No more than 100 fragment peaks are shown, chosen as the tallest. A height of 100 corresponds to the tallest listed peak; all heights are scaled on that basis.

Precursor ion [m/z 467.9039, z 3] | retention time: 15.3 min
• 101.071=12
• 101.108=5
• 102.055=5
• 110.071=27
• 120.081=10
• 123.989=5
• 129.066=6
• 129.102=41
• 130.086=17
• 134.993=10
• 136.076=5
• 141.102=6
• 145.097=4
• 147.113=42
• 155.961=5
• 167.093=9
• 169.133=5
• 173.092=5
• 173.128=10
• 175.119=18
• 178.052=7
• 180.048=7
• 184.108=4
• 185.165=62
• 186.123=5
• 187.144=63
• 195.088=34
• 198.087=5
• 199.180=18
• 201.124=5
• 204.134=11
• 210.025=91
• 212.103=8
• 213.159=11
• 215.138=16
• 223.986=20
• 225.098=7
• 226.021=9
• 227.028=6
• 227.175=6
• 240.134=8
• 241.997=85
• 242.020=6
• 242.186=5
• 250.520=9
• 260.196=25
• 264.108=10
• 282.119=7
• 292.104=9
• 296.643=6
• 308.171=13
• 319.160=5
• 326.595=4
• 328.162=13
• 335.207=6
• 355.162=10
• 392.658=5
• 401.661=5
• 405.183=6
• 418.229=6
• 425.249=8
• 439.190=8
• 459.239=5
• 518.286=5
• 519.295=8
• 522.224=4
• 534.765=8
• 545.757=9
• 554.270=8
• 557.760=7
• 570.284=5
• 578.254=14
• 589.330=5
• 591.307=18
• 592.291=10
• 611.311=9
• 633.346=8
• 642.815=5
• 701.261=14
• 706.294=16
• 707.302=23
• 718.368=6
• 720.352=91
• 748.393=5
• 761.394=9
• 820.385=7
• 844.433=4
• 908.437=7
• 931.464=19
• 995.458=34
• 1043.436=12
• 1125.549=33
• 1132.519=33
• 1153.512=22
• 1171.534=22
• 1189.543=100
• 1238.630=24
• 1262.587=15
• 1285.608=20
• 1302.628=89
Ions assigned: 1189.543 y(10)+ | 1302.628 y(11)+ | 185.165 a(2)+ | 147.113 y(1)+ | 129.102 y(1)-H2O+ | 995.458 y(8)+ | 1125.549 y(10)-CH4SO+ | 1132.519 y(9)+ | 110.071 Imm-H | 260.196 y(2)+ | 1238.630 y(11)-CH4SO+ | 1171.534 y(10)-H2O+ | 1285.608 y(11)-NH3+ | 931.464 y(8)-CH4SO+ | 130.086 y(1)-NH3+ | 308.171 internal IGH | 101.071 Imm-Q | 1043.436 b(9)+ | 213.159 b(2)+ | 264.108 internal GHS-H2O | 761.394 y(6)+ | 519.295 y(4)+ | 633.346 y(5)+ | 282.119 internal GHS | 557.760 y(9)-H2O++ | 908.437 y(7)+ | 642.815 y(11)-H2O++ | 101.108 Imm-K | 242.186 a(3)+ | 844.433 y(7)-CH4SO+ | 522.224 b(9)++
ID: VIGHSM[Oxidation]QNC[Carbamidomethyl]VLK - 0.99
Molecular formula: C58H100N18O18S2; Theoretical neutral mass: 1400.6904 Da; Mass error: -0.4 ppm; Share of listed intensity explained: 44%; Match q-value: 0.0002; Observed mass: 1400.690 Da; Order not fixed by the main ion series: none

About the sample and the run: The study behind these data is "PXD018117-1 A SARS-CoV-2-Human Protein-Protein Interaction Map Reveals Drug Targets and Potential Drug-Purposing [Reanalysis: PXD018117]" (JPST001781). Peptides were produced with trypsin as the protease. Measured on Q Exactive Plus.